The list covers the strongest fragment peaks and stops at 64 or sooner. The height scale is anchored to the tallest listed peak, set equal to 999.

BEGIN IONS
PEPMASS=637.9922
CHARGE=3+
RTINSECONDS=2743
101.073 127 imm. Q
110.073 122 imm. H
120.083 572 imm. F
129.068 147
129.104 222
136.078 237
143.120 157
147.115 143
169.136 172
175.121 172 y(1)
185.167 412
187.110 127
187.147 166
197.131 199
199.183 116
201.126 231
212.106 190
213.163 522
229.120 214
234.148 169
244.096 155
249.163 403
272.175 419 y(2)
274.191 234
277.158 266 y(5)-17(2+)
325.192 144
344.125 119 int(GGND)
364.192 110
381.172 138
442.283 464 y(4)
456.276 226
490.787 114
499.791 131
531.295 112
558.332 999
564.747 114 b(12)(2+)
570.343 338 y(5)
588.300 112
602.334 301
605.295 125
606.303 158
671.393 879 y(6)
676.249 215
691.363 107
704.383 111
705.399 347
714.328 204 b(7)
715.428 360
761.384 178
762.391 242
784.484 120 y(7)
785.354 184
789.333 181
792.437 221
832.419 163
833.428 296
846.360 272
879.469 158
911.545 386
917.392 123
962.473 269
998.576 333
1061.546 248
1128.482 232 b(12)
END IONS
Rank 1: N[Deamidated]FHTGGVAGGNDITQGLPR
Probability: 0.80
Observed mass: 1910.955 Da

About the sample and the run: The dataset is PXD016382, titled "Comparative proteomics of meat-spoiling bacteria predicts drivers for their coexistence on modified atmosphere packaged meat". Conditions of this sample: material: bacterial cells; medium: meat simulation medium; time: exponential growth phase. Proteins were subjected to digestion with trypsin. The spectra come from Q Exactive HF-X, and fragmentation was by HCD.